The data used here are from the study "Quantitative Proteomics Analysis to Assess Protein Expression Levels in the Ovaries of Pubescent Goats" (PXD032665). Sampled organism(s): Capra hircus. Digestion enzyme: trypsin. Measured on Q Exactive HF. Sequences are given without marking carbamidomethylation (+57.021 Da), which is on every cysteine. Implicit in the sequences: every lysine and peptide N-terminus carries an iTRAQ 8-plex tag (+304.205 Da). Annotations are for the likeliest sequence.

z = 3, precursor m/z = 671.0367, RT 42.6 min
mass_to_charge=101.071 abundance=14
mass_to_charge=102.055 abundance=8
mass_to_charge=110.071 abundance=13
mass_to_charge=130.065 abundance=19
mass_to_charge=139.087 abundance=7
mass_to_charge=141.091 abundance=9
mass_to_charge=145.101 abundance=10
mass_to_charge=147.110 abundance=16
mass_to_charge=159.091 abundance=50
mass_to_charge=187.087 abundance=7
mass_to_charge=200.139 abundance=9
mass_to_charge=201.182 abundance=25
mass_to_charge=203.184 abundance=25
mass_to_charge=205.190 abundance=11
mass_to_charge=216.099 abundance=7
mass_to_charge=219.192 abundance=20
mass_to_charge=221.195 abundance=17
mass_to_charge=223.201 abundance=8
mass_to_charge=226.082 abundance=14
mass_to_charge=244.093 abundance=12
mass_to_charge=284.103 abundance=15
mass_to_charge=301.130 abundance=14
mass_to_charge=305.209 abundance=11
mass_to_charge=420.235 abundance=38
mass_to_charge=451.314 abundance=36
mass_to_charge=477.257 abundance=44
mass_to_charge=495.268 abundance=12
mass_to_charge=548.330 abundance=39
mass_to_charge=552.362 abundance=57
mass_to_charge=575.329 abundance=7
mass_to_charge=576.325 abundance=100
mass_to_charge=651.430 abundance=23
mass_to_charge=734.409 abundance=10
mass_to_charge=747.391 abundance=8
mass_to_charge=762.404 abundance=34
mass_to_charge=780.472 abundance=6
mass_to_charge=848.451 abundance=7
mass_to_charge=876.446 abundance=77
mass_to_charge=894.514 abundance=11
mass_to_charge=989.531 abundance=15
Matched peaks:
  451.314 y(1)
  552.362 y(2)
  651.430 y(3)
  780.472 y(4)
  894.514 y(5)
  420.235 b(1)
  477.257 b(2)
  576.325 b(3)
  762.404 b(4)
  876.446 b(5)
  989.531 b(6)
  548.330 a(3)
  734.409 a(4)
  848.451 a(5)
  216.099 internal NE-CO
  226.082 internal NE-H2O
  244.093 internal NE
  301.130 internal WN
  101.071 Imm-Q
  102.055 Imm-E
  159.091 Imm-W
  305.209 cleaved tag
Top hit: DGVWNLQNEVTK, 0.99
Intensity explained: 73%; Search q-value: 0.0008; Observed mass: 2010.088 Da; Stretches of unproven order: none